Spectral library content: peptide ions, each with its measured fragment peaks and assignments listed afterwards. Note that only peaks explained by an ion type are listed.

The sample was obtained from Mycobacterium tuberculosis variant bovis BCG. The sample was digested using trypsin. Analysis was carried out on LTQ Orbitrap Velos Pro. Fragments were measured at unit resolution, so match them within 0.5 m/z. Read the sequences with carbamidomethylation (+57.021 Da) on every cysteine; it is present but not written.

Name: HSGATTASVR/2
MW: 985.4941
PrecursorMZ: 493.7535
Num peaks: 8
225.05 69 b2
353.13 17 b4
484.87 999 precursor-H2O²⁺
634.47 26 y6
762.42 185 y8
763.44 57 y8+i
849.46 118 y9
850.45 41 y9+i
Confidence: 99%